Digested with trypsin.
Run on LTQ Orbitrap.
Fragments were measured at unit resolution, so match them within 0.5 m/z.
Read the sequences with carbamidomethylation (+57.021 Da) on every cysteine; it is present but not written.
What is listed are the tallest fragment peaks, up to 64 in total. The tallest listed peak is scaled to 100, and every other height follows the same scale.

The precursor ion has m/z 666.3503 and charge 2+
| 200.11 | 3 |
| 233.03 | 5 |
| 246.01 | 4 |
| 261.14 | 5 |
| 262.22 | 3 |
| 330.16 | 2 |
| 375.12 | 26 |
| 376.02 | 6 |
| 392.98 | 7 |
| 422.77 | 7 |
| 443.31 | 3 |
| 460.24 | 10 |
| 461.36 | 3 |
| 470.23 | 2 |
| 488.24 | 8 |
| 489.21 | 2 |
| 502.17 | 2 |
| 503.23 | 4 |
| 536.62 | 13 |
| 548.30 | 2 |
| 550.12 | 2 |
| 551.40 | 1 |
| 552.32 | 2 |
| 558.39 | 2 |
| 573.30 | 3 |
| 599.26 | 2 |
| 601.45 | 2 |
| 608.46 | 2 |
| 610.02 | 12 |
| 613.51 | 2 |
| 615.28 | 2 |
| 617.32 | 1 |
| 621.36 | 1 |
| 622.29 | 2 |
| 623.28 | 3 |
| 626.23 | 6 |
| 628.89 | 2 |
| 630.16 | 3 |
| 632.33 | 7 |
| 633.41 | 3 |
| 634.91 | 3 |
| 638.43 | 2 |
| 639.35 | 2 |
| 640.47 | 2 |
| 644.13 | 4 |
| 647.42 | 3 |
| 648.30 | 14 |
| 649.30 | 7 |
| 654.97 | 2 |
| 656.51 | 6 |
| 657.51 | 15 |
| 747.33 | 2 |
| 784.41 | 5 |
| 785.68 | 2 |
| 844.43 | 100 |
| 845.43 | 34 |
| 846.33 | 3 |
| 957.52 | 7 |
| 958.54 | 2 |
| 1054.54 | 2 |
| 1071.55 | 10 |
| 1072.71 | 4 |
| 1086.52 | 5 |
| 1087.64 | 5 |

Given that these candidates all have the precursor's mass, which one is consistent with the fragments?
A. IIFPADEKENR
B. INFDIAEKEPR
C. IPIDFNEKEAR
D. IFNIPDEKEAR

Selected: D, IFNIPDEKEAR. Matched fragment ions of the b and y series: 3 for A, 5 for B, 7 for C and 14 for D.

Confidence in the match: near certain
Peak labels: 844.43: y7; 845.43: y7 13C; 375.12: y3 or b3; 657.51: p-H2O^2; 536.62: y9^2; 610.02: y10^2; 1071.55: y9; 460.24: a4; 488.24: b4; 422.77: y7^2; 632.33: y5; 261.14: b2; 1086.52: b9; 1087.64: b9 13C; 246.01: y2; 503.23: y4; 1072.71: y9 13C; 633.41: y5 13C; 489.21: b4 13C